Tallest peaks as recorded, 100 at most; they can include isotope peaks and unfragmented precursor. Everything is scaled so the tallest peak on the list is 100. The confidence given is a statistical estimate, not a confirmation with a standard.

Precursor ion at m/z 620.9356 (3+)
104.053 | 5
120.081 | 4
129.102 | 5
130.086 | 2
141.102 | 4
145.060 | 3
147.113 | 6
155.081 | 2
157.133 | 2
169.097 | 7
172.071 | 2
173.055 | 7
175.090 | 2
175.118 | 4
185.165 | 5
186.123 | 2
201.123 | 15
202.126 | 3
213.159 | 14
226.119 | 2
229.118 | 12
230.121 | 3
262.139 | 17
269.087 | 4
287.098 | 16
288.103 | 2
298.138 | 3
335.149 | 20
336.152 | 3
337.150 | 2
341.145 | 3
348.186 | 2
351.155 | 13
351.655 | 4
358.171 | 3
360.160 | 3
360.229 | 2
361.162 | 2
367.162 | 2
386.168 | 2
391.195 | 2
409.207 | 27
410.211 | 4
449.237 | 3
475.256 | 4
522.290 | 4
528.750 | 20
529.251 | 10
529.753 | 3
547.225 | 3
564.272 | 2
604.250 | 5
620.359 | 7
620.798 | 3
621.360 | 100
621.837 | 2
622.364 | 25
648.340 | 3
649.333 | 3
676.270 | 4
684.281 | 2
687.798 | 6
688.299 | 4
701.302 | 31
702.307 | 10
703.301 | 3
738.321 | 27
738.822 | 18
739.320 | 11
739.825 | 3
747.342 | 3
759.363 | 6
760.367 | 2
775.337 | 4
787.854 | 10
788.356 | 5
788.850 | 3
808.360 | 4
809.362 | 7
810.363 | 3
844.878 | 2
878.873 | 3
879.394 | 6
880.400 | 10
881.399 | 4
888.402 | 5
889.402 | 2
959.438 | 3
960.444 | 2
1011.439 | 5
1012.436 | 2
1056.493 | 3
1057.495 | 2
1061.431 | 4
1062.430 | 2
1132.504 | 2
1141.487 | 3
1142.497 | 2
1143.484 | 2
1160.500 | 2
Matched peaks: 175.118 y1, 335.149 y2, 547.225 y4, 604.250 y5, 701.302 y6, 351.155 y6(2+), 687.798 y11(2+), 738.321 y12(2+), 787.854 y13(2+), 844.878 y14(2+), 173.055 b2, 287.098 b3, 386.168 b4, 1061.431 b9, 1160.500 b10, 684.281 y6-17, 269.087 b3-18, 145.060 a2, 358.171 a4, 1132.504 a10, 367.162 int(PGPD), 288.103 b3+i, 336.152 y2+i, 351.655 y6(2+)+i, 688.299 y11(2+)+i, 702.307 y6+i, 738.822 y12(2+)+i, 739.320 y12(2+)+2i, 739.825 y12(2+)+3i, 788.356 y13(2+)+i, 1062.430 b9+i
Leading candidate: DGNVTC[+57.0215]EREVPGPDC[+57.0215]R (0.99)
Mods: carbamidomethylation on C6 and carbamidomethylation on C15
Explained intensity: 34%
Bond coverage: 10 of 15
Order not shown by the fragments: D1-G2, C6-E9, P13-D14

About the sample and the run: Origin (species): Homo sapiens. Recorded for this sample: material: cell line; strain: TYKNUCP. Enzyme used for proteolysis: trypsin. Peptide fragmentation: HCD.